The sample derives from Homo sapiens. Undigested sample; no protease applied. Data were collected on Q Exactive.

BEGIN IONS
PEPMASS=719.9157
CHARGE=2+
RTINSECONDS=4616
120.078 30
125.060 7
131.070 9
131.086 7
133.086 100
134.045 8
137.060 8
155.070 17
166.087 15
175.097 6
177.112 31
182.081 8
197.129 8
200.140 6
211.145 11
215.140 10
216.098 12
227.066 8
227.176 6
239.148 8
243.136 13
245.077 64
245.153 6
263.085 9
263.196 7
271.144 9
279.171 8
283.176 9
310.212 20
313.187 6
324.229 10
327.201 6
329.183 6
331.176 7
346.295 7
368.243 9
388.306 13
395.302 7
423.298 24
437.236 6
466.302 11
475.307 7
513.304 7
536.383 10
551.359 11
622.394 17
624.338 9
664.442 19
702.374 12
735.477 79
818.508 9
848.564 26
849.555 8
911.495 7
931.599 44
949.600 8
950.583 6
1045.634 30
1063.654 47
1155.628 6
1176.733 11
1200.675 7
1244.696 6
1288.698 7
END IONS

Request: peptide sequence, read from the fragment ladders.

Precursor m/z 719.9157, charge 2+, neutral mass 1437.817 Da.

b series read N-terminus first; origin at a proton (1.007):
b2 211.145: +210.138 = a gap that fits L/I + P (order open)
b3 324.229: +113.084 = L/I
b4 423.298: +99.069 = V
b5 536.383: +113.085 = L/I
b6 664.442: +128.059 = Q
b7 735.477: +71.035 = A
b8 848.564: +113.087 = L/I
b9 949.600: +101.036 = T
b10 1063.654: +114.054 = N
b11 1176.733: +113.079 = L/I
Between the last b ion and the whole peptide (MH+ - H2O): 244.08 = a gap that fits D + E, or M(+15.99) + P (order open)

So far the sequence reads <gap 210.138>LVLQALTNL<gap 244.08>, with masses in place of the unread parts. L is written for L/I.

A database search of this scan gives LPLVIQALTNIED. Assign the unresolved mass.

210.138 = LP (calculated 210.137)
244.08 = ED (calculated 244.070)
The peptide's calculated mass is 1437.808 Da.

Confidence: 0.99
Assignments:
- y1, 134.045
- internal LT-H2O, 197.129
- b2, 211.145
- internal LT, 215.140
- internal TN, 216.098
- internal IE, 243.136
- y2-H2O, 245.077
- y2, 263.085
- internal PLV, 310.212
- internal IQA, 313.187
- b3, 324.229
- internal LTN, 329.183
- a4, 395.302
- b4, 423.298
- b5, 536.383
- internal PLVIQ, 551.359
- internal PLVIQA, 622.394
- b6, 664.442
- b7, 735.477
- b8, 848.564
- b9-H2O, 931.599
- b9, 949.600
- b10-H2O, 1045.634
- b10, 1063.654
- b11, 1176.733